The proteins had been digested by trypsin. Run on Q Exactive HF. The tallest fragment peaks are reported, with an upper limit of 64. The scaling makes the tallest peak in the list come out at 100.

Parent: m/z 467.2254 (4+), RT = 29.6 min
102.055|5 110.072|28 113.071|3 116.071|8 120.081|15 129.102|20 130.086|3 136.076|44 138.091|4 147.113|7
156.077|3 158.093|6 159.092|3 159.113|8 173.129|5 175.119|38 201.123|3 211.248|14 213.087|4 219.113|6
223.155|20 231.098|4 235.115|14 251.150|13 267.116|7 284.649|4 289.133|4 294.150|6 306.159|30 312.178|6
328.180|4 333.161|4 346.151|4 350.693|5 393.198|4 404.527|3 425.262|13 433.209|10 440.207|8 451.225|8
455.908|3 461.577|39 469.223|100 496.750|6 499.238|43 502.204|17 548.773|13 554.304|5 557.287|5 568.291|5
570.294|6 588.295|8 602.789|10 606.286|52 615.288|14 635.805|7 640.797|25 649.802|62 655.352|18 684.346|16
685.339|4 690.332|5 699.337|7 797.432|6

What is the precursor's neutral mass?
The value is 1864.872 Da, the product of (m/z − 1.00728) and 4.

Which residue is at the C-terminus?
Arginine, R.

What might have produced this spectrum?
VDREERPDVDSVYMR
Chance of being right: 99%
Also possible: none

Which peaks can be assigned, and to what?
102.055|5[imm(E)] 110.072|28[none] 113.071|3[none] 116.071|8[none] 120.081|15[none] 129.102|20[none] 130.086|3[none] 136.076|44[imm(Y)] 138.091|4[none] 147.113|7[none]
156.077|3[none] 158.093|6[y1-NH3] 159.092|3[none] 159.113|8[none] 173.129|5[none] 175.119|38[y1] 201.123|3[none] 211.248|14[none] 213.087|4[internal-PD] 219.113|6[none]
223.155|20[none] 231.098|4[none] 235.115|14[y3²⁺] 251.150|13[none] 267.116|7[none] 284.649|4[y4²⁺] 289.133|4[y2-NH3] 294.150|6[none] 306.159|30[y2] 312.178|6[none]
328.180|4[none] 333.161|4[b8³⁺] 346.151|4[none] 350.693|5[none] 393.198|4[b6²⁺] 404.527|3[b10³⁺] 425.262|13[none] 433.209|10[b7-NH3²⁺] 440.207|8[none] 451.225|8[none]
455.908|3[none] 461.577|39[none] 469.223|100[y3] 496.750|6[none] 499.238|43[b8²⁺] 502.204|17[none] 548.773|13[b9²⁺] 554.304|5[none] 557.287|5[none] 568.291|5[y4]
570.294|6[none] 588.295|8[none] 602.789|10[none] 606.286|52[b10²⁺] 615.288|14[none] 635.805|7[none] 640.797|25[b11-H2O²⁺] 649.802|62[b11²⁺] 655.352|18[none] 684.346|16[none]
685.339|4[none] 690.332|5[b12-H2O²⁺] 699.337|7[b12²⁺] 797.432|6[none]

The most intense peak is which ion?
m/z 469.223 is labelled y3, which refers to the last 3 residues (YMR), charge 1+.

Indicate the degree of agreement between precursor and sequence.
Calc. m/z 467.2257, error -0.7 ppm.

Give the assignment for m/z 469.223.
m/z 469.223 is labelled y3, which refers to the last 3 residues (YMR), charge 1+.

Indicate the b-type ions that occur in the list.
b6, b8, b9, b10, b11 and b12.